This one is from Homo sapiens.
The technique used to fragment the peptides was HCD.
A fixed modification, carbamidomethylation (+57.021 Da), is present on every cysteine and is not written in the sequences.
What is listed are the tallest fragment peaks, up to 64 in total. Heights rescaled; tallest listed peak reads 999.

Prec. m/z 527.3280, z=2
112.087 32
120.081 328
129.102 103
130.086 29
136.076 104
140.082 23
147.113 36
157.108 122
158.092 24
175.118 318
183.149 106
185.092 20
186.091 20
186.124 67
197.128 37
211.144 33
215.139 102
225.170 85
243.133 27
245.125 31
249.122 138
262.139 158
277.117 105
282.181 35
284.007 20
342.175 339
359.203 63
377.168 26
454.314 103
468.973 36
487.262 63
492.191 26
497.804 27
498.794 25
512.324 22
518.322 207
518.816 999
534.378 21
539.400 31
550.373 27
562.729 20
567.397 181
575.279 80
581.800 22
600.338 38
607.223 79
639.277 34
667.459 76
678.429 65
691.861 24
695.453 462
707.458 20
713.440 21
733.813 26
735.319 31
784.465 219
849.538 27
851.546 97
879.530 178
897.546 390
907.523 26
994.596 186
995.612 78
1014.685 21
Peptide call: RLALIQPSR
ID confidence: 99%
PTMs: none | Elemental formula: C46H84N16O12 | Calculated monoisotopic mass: 1052.6455 Da | Intensity explained: 63% | Backbone bonds with an ion: 7 of 8 | From protein: Phosphoserine phosphatase (PSPH, P78330) | Residues the ladder does not order: P7-S8
Peak labels: 518.816 -> prec-NH3 2+ | 695.453 -> b_6 | 897.546 -> y_8 | 342.175 -> y_3-NH3 | 175.118 -> y_1 | 784.465 -> y_7 | 518.322 -> prec-H2O 2+ | 567.397 -> b_5 | 879.530 -> b_8 | 157.108 -> y_1-H2O | 454.314 -> b_4 | 851.546 -> a_8 | 667.459 -> a_6 | 678.429 -> b_6-NH3 | 487.262 -> y_4 | 359.203 -> y_3 | 600.338 -> y_5 | 112.087 -> immonium R-NH3 | 539.400 -> a_5 | 245.125 -> y_2-NH3 | 550.373 -> b_5-NH3 | 158.092 -> y_1-NH3 | 713.440 -> y_6 | 185.092 -> internal PS